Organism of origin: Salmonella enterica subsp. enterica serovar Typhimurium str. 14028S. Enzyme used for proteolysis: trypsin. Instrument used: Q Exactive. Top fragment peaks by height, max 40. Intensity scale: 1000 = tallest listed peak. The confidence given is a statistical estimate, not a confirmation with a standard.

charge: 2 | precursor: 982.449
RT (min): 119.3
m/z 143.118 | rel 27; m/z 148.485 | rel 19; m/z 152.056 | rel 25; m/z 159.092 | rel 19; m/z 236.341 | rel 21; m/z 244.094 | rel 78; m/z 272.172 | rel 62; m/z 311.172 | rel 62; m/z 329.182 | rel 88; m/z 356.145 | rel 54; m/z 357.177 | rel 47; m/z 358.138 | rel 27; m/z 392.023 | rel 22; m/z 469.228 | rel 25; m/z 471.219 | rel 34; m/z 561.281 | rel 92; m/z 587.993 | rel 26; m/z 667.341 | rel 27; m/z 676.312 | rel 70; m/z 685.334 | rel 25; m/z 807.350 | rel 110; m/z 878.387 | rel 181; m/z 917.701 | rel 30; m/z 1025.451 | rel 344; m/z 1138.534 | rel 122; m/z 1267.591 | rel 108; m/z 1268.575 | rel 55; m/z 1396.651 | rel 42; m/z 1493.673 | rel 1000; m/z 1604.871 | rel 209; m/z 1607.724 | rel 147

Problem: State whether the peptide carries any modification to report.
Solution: Nope.

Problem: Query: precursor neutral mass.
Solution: 1962.883 Da, the result of (m/z minus 1.00728) times 2.

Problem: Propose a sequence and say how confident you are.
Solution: ADGINPEELFAMDSAMPR [0.99]

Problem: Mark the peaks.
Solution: y2 (272.172), y5 (561.281), y6 (676.312), y7 (807.350), y8 (878.387), y9 (1025.451), y10 (1138.534), y11 (1267.591), y13 (1493.673), y14 (1607.724), b3 (244.094), b4 (357.177), b5 (471.219), a4 (329.182), internal-PEE (356.145), internal-PEEL (469.228)

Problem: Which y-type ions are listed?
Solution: y2, y5, y6, y7, y8, y9, y10, y11, y13 and y14.